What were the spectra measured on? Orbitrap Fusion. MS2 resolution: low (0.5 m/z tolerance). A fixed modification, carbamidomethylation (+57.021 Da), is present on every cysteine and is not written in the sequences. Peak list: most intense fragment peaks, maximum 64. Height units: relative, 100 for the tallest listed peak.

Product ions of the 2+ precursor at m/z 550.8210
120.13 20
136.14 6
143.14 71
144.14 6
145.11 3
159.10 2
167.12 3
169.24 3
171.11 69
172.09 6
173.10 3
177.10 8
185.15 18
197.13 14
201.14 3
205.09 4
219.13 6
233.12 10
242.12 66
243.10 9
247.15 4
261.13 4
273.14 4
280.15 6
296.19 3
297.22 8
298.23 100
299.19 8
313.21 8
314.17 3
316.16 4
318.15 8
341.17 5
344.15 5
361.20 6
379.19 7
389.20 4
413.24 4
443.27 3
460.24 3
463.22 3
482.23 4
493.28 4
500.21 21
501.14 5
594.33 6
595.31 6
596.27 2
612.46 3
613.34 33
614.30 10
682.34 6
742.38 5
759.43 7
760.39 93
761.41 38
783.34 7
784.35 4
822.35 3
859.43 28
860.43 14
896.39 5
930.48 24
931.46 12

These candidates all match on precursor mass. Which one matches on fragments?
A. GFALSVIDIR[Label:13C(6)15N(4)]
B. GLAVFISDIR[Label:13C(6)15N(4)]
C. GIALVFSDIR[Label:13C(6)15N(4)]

Answer: B, GLAVFISDIR[Label:13C(6)15N(4)]. Compare the matched b and y ions: 7 for A, 11 for B and 8 for C.

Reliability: confident, 99%
Peaks accounted for:
m/z 120.13: immonium F
m/z 143.14: a2+
m/z 167.12: y1-H2O+
m/z 171.11: b2+
m/z 185.15: y1+
m/z 242.12: b3+
m/z 280.15: y2-H2O+
m/z 298.23: y2+
m/z 313.21: a4+
m/z 341.17: b4+
m/z 413.24: y3+
m/z 460.24: a5+
m/z 482.23: y4-H2O+
m/z 500.21: y4+
m/z 501.14: y4+ isotope
m/z 613.34: y5+
m/z 614.30: y5+ isotope
m/z 742.38: y6-H2O+
m/z 760.39: y6+
m/z 761.41: y6+ isotope
m/z 859.43: y7+
m/z 860.43: y7+ isotope
m/z 930.48: y8+
m/z 931.46: y8+ isotope